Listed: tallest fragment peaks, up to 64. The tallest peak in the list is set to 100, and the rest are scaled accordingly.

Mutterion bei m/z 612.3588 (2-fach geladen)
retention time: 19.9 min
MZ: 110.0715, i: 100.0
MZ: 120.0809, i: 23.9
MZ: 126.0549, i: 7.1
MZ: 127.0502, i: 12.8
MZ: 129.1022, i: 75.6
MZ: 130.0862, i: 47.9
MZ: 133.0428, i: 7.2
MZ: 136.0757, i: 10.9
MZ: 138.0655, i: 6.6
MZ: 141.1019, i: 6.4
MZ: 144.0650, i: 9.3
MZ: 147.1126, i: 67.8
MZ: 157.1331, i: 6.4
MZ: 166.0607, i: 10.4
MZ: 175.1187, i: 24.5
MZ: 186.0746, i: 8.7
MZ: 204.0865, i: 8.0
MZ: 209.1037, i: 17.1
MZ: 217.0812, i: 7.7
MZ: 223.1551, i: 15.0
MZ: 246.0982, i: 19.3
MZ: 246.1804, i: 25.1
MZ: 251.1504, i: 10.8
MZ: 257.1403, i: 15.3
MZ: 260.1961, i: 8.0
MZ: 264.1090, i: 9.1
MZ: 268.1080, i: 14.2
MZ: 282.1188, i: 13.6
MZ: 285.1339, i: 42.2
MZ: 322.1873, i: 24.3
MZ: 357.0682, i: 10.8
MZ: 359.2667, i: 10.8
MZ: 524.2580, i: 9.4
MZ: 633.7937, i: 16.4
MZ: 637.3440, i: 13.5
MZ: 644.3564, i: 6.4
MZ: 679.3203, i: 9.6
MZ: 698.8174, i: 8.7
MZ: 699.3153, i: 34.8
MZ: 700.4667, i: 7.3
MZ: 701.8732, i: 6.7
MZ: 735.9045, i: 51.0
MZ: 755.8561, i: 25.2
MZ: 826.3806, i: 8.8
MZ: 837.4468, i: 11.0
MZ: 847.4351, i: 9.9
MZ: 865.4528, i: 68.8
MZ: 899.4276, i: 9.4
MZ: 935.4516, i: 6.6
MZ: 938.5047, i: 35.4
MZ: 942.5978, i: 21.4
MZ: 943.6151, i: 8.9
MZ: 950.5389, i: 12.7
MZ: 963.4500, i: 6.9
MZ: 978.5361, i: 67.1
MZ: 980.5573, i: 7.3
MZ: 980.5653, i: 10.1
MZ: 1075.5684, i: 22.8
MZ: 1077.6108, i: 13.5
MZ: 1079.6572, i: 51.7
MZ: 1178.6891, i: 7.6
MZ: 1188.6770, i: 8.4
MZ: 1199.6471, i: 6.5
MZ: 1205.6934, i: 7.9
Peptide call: GSHGK(+57.02)IVELVK (75%)
Identified fragments:
MZ: 110.0715, i: 100.0, ann: immonium H
MZ: 120.0809, i: 23.9, ann: n/a
MZ: 126.0549, i: 7.1, ann: n/a
MZ: 127.0502, i: 12.8, ann: b_2-H2O
MZ: 129.1022, i: 75.6, ann: y_1-H2O
MZ: 130.0862, i: 47.9, ann: y_1-NH3
MZ: 133.0428, i: 7.2, ann: n/a
MZ: 136.0757, i: 10.9, ann: n/a
MZ: 138.0655, i: 6.6, ann: n/a
MZ: 141.1019, i: 6.4, ann: n/a
MZ: 144.0650, i: 9.3, ann: n/a
MZ: 147.1126, i: 67.8, ann: y_1
MZ: 157.1331, i: 6.4, ann: n/a
MZ: 166.0607, i: 10.4, ann: n/a
MZ: 175.1187, i: 24.5, ann: n/a
MZ: 186.0746, i: 8.7, ann: n/a
MZ: 204.0865, i: 8.0, ann: n/a
MZ: 209.1037, i: 17.1, ann: n/a
MZ: 217.0812, i: 7.7, ann: n/a
MZ: 223.1551, i: 15.0, ann: n/a
MZ: 246.0982, i: 19.3, ann: n/a
MZ: 246.1804, i: 25.1, ann: y_2
MZ: 251.1504, i: 10.8, ann: n/a
MZ: 257.1403, i: 15.3, ann: n/a
MZ: 260.1961, i: 8.0, ann: n/a
MZ: 264.1090, i: 9.1, ann: b_3-H2O
MZ: 268.1080, i: 14.2, ann: n/a
MZ: 282.1188, i: 13.6, ann: b_3
MZ: 285.1339, i: 42.2, ann: n/a
MZ: 322.1873, i: 24.3, ann: n/a
MZ: 357.0682, i: 10.8, ann: n/a
MZ: 359.2667, i: 10.8, ann: y_3
MZ: 524.2580, i: 9.4, ann: b_5
MZ: 633.7937, i: 16.4, ann: n/a
MZ: 637.3440, i: 13.5, ann: b_6
MZ: 644.3564, i: 6.4, ann: n/a
MZ: 679.3203, i: 9.6, ann: n/a
MZ: 698.8174, i: 8.7, ann: n/a
MZ: 699.3153, i: 34.8, ann: n/a
MZ: 700.4667, i: 7.3, ann: y_6
MZ: 701.8732, i: 6.7, ann: n/a
MZ: 735.9045, i: 51.0, ann: n/a
MZ: 755.8561, i: 25.2, ann: n/a
MZ: 826.3806, i: 8.8, ann: n/a
MZ: 837.4468, i: 11.0, ann: n/a
MZ: 847.4351, i: 9.9, ann: b_8-H2O
MZ: 865.4528, i: 68.8, ann: b_8
MZ: 899.4276, i: 9.4, ann: n/a
MZ: 935.4516, i: 6.6, ann: n/a
MZ: 938.5047, i: 35.4, ann: n/a
MZ: 942.5978, i: 21.4, ann: y_8
MZ: 943.6151, i: 8.9, ann: n/a
MZ: 950.5389, i: 12.7, ann: a_9
MZ: 963.4500, i: 6.9, ann: n/a
MZ: 978.5361, i: 67.1, ann: b_9
MZ: 980.5573, i: 7.3, ann: n/a
MZ: 980.5653, i: 10.1, ann: n/a
MZ: 1075.5684, i: 22.8, ann: n/a
MZ: 1077.6108, i: 13.5, ann: b_10
MZ: 1079.6572, i: 51.7, ann: y_9
MZ: 1178.6891, i: 7.6, ann: n/a
MZ: 1188.6770, i: 8.4, ann: n/a
MZ: 1199.6471, i: 6.5, ann: n/a
MZ: 1205.6934, i: 7.9, ann: n/a

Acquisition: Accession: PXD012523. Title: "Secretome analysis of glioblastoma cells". The specimen is from Homo sapiens. Sample details: strain: LN308 glioblastoma cell line; material: conditioned medium (secretome); medium: serum-free DMEM; extract: ethanol-precipitated proteins, tryptic digest. Digestion enzyme: trypsin. Mass spectrometer: Q Exactive.